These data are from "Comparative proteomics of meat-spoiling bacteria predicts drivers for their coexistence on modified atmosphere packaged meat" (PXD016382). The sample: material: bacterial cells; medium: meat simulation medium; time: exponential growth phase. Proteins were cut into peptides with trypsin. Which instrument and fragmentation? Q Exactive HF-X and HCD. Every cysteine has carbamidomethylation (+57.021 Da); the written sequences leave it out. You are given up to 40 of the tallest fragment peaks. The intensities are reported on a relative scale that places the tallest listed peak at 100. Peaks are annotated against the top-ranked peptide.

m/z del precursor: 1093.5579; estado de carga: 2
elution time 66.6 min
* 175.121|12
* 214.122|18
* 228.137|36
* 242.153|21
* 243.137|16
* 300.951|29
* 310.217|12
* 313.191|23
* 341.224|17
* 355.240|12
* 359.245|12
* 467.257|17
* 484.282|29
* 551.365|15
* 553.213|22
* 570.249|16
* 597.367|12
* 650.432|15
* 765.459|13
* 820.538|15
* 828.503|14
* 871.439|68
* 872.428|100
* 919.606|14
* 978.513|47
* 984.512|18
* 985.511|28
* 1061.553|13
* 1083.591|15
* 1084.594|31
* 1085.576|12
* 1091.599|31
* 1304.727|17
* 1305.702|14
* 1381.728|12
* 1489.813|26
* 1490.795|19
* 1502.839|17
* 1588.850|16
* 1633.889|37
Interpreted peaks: 765.46 -> y6, 1633.89 -> y14, 553.21 -> b5
Candidate peptides:
* GSFNM[Oxidation]PEATLDEIYIQLTK, 60%
Measured neutral mass: 2185.101 Da